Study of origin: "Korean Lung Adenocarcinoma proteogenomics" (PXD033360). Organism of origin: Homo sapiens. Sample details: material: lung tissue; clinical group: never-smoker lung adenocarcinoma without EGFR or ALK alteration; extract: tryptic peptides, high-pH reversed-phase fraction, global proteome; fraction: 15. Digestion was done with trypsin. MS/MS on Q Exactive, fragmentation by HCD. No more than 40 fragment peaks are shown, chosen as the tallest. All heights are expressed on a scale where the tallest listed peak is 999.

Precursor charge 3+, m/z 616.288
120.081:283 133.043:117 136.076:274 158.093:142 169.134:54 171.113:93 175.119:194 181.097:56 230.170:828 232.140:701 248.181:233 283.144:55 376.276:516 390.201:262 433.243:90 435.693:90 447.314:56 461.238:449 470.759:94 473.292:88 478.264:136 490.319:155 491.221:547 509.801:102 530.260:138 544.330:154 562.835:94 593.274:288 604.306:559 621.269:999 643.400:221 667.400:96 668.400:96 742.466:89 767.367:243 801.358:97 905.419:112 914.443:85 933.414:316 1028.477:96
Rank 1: (tmt)-C(cam)AC(cam)PTNFYLGSDGR, near certain
PTMs: a TMT 6/10/11-plex tag on the N-terminus, carbamidomethylation on C1 and carbamidomethylation on C3
Calculated monoisotopic mass: 1845.8341 Da
Cleavages seen: 10 of 13
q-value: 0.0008
Organism: Homo sapiens
Neutral mass: 1845.842 Da
Order not fixed by the main ion series: P4-T5, G10-D12
Annotation: 120.081 = F immonium | 133.043 = C(cam) immonium | 136.076 = Y immonium | 158.093 = y1-NH3+ | 171.113 = internal-LG | 175.119 = y1+ | 230.170 = intact tag | 232.140 = y2+ | 390.201 = b1+ | 433.243 = a2+ | 461.238 = b2+ | 491.221 = y5+ | 593.274 = a3+ | 604.306 = y6+ | 621.269 = b3+ | 767.367 = y7+ | 801.358 = b5-H2O+ | 905.419 = a6+ | 914.443 = y8+ | 933.414 = b6+ | 1028.477 = y9+